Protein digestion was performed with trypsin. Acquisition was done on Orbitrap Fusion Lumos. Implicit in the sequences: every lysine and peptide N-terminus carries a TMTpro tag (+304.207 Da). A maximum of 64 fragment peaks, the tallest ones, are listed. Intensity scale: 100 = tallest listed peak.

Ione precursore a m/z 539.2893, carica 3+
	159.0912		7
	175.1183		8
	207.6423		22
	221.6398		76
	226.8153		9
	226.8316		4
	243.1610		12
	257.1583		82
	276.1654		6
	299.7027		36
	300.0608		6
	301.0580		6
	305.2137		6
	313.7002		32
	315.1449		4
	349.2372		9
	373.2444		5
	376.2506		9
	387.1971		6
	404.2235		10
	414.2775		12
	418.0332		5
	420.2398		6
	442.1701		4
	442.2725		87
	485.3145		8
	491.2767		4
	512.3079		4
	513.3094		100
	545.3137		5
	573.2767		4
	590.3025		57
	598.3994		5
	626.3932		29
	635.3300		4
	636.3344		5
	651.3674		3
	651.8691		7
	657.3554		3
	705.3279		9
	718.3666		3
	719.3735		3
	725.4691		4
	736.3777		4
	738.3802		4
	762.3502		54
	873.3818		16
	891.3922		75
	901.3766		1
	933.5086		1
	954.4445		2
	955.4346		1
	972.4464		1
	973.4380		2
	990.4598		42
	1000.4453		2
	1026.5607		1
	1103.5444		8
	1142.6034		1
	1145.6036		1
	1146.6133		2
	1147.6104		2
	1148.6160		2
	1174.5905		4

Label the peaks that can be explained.
- immonium W, 159.0912
- y1, 175.1183
- b1²⁺, 221.6398
- b2²⁺, 257.1583
- y2, 276.1654
- cleaved tag, 305.2137
- b3²⁺, 313.7002
- WQ internal, 315.1449
- y3-NH3, 387.1971
- y3, 404.2235
- a1, 414.2775
- b1, 442.2725
- a2, 485.3145
- b2, 513.3094
- y4-NH3, 573.2767
- y4, 590.3025
- a3, 598.3994
- b3, 626.3932
- y5, 705.3279
- y6, 762.3502
- y7-H2O, 873.3818
- y7, 891.3922
- y8-H2O, 972.4464
- y8-NH3, 973.4380
- y8, 990.4598
- b7, 1026.5607
- y9, 1103.5444
- y10, 1174.5905

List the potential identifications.
#1 HALVEGDWQTR | 99%